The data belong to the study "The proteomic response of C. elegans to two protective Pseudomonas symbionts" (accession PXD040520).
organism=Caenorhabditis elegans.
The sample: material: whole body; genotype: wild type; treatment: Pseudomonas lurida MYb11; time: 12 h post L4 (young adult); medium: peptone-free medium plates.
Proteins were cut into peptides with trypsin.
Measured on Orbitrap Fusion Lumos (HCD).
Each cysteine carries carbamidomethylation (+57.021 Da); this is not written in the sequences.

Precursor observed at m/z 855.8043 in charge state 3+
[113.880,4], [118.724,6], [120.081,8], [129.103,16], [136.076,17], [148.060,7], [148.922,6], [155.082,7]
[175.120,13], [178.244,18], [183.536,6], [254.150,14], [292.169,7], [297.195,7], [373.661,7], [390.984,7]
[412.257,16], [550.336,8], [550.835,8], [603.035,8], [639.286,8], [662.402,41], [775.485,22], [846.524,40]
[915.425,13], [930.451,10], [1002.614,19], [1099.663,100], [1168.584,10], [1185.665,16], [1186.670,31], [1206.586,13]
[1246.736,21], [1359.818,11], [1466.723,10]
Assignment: LYKPGQGNNAYIFPGVALGAVLFR
ID confidence: 90%
Chemical formula: C122H185N31O30
Monoisotopic mass: 2564.3904 Da
Error: +0.3 ppm
Matched intensity: 62%
Protein match: Malic enzyme (men-1, Q9U296)
Position in protein: 484-507
Protein's organism: Caenorhabditis elegans
Neutral mass: 2564.391 Da
Order taken from the database: L1-Y11, G15-V16, G19-F23
Labelled peaks: 1099.663: y11, 662.402: y6, 846.524: y8, 775.485: y7, 1246.736: y12, 1002.614: y10, 136.076: imm(Y), 254.150: internal-PGV, 175.120: y1, 1206.586: b11, 1359.818: y13, 550.835: y11²⁺+i, 120.081: imm(F), 550.336: y11²⁺, 155.082: internal-PG